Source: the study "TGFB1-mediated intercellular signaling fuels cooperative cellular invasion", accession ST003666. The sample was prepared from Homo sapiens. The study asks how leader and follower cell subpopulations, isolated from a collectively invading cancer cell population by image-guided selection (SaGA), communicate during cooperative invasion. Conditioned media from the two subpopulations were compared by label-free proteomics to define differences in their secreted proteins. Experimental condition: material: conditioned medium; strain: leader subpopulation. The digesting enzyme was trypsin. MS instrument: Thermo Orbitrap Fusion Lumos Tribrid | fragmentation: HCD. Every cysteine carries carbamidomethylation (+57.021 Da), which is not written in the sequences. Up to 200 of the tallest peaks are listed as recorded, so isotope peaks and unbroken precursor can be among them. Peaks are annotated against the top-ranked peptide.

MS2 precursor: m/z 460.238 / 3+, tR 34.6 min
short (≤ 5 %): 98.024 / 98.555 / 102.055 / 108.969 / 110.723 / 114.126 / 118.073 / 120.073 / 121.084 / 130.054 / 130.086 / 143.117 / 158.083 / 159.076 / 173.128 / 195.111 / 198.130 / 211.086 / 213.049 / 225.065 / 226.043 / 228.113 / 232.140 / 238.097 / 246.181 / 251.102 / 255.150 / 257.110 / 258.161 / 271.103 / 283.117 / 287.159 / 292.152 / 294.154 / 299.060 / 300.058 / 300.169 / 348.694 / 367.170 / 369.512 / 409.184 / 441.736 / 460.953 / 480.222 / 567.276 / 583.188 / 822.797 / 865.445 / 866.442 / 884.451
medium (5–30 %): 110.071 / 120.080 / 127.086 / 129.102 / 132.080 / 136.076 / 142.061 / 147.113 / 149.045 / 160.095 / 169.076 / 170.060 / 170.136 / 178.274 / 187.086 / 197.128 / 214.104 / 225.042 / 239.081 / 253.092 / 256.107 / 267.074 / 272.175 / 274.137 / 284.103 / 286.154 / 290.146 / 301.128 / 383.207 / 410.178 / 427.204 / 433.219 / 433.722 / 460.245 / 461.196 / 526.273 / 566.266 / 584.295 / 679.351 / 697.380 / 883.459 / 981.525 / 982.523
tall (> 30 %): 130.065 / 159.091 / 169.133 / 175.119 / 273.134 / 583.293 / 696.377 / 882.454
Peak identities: 110.071 immonium H, 159.091 immonium W, 160.095 immonium W isotope, 169.133 internal PV-CO, 170.136 internal PV-CO isotope, 175.119 y(1), 197.128 internal PV, 198.130 internal PV isotope, 214.104 y(3)^2, 253.092 internal HD, 258.161 internal VW-CO, 272.175 internal WL-CO, 273.134 a(2), 274.137 a(2) isotope, 283.117 b(2)-H2O, 284.103 b(2)-NH3, 286.154 internal VW, 290.146 y(2), 292.152 y(5)^2, 294.154 internal GVH, 300.169 internal WL, 301.128 b(2), 348.694 y(6)^2, 383.207 internal WPV, 409.184 internal GVHD, 410.178 y(3)-NH3, 427.204 y(3), 433.219 y(7)-NH3^2, 433.722 y(7)-NH3^2 isotope, 441.736 y(7)^2, 480.222 b(4)-NH3, 526.273 y(4), 566.266 y(5)-NH3, 583.293 y(5), 584.295 y(5) isotope, 679.351 y(6)-NH3, 696.377 y(6), 697.380 y(6) isotope, 882.454 y(7), 883.459 y(7) isotope, 981.525 y(8), 982.523 y(8) isotope
Best match: NWPVWLGVHDR - near certain
PTMs: none
Molecular formula: C65H91N19O15
Share of listed intensity explained: 70%
Bond coverage: 9 of 10
Protein: C-type lectin domain family 11 member A (CLEC11A, Q9Y240)
Location: 235-245
Species: Homo sapiens
Neutral mass: 1377.692 Da